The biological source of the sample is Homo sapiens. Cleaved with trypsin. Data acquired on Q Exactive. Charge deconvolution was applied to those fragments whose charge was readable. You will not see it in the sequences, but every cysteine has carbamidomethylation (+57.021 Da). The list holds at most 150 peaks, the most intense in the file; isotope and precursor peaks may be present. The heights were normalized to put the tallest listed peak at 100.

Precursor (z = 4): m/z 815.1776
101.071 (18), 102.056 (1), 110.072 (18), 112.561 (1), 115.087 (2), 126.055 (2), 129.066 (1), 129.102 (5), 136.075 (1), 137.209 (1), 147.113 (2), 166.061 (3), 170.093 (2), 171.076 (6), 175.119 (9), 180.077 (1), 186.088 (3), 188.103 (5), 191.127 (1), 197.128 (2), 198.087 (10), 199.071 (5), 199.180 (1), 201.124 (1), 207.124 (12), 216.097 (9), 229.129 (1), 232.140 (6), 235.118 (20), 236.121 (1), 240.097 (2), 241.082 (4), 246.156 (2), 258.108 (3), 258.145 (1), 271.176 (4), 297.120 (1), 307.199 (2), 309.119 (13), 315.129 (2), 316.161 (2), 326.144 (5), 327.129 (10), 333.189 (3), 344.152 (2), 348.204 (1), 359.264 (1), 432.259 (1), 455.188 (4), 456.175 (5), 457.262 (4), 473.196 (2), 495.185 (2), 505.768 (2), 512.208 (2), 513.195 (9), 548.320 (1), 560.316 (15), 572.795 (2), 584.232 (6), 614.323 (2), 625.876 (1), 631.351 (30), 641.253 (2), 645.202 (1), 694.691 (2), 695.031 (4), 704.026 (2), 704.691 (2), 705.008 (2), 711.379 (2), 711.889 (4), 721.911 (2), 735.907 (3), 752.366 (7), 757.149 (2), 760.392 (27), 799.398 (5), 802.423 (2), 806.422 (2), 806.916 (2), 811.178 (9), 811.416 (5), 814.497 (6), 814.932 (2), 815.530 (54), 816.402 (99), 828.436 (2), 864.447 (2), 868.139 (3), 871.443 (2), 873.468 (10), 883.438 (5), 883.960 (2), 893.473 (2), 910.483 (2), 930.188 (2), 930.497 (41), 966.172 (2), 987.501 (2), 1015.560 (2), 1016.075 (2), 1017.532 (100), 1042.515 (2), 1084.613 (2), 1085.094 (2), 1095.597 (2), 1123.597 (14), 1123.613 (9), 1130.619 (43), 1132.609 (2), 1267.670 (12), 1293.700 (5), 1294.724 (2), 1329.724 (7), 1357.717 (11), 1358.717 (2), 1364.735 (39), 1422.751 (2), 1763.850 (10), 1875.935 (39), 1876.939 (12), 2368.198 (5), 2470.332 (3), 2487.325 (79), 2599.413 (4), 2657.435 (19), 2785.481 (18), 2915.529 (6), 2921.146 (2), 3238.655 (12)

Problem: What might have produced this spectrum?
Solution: QSQEGAGLPSHHGRPAGLLPHLSGLEAGAVSAR (99%)

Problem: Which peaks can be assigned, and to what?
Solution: 1017.532 is y11, 2487.325 is y25, 1130.619 is y12, 930.497 is y10, 1875.935 is b19-H2O, 1364.735 is y14, 631.351 is y7, 760.392 is y8, 235.118 is internal PH, 2657.435 is y27, 110.072 is imm(H), 2785.481 is y29, 101.071 is a1, 560.316 is y6, 207.124 is internal PH-CO, 1267.670 is y13, 1876.939 is b19-H2O iso1, 198.087 is b2-H2O, 1763.850 is b18-NH3, 873.468 is y9, 327.129 is b3-NH3, 216.097 is b2, 175.119 is y1, 513.195 is b5-NH3, 584.232 is b6-NH3, 456.175 is b4-NH3, 326.144 is b3-H2O, 2368.198 is b24-NH3, 188.103 is a2, 199.071 is b2-NH3, 455.188 is b4-H2O, 2470.332 is y25-NH3, 258.108 is internal QE, 186.088 is internal GAG, 333.189 is y3, 344.152 is b3, 987.501 is b20-NH3^2, 641.253 is b7-NH3, 240.097 is internal QE-H2O, 315.129 is internal QEG, 512.208 is b5-H2O, 614.323 is y7-NH3, 316.161 is a3, 473.196 is b4, 246.156 is y2, 236.121 is internal PH iso1, 297.120 is internal QEG-H2O, 129.066 is internal GA, 432.259 is y4, 201.124 is internal LS, 258.145 is internal LSG, 348.204 is internal LPH, 229.129 is y2-NH3, 102.056 is imm(E)

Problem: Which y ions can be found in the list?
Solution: y1, y2, y3, y4, y6, y7, y8, y9, y10, y11, y12, y13, y14, y25, y27 and y29.

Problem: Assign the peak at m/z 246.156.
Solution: The ion y2 accounts for m/z 246.156: the last 2 residues (AR), charge 1+.

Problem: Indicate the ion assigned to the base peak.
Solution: Ion: y11. m/z: 1017.532. Corresponds to the last 11 residues (SGLEAGAVSAR), charge 1+.